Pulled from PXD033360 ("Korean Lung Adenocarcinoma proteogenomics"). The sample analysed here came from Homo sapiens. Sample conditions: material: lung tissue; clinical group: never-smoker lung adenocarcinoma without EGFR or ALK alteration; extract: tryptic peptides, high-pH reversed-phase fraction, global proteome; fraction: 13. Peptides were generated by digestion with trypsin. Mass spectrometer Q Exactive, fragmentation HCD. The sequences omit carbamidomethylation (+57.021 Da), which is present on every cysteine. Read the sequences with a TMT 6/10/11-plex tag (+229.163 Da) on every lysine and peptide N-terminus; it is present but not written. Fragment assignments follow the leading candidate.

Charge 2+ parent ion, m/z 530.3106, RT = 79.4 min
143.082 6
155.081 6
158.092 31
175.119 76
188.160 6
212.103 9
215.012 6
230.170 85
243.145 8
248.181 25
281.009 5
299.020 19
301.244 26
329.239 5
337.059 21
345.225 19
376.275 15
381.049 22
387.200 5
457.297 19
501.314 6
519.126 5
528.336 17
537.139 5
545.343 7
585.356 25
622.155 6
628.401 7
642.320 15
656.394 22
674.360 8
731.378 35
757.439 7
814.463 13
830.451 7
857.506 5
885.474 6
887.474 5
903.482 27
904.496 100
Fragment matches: y1 +R 175.119, y8 674.360, y9 +G 731.378, b1 +V 329.239, b3 +GA 457.297, b4 +A 528.336, b5 +G 585.356, b6 +A 656.394, b7 +T 757.439, b8 +G 814.463, y1-NH3 158.092, y4-NH3 387.200, a1 301.244, a6 628.401, intact tag 230.170
Candidates, best first:
- VGAAGATGAR [almost certain]
Modified residues: only the fixed ones
Formula: C41[13C]4H79N14[15N]O14
Monoisotopic mass: 1058.6035 Da
Backbone bonds with an ion: 9 of 9
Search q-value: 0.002
Taxon: Homo sapiens
Measured neutral mass: 1058.607 Da
Order not shown by the fragments: none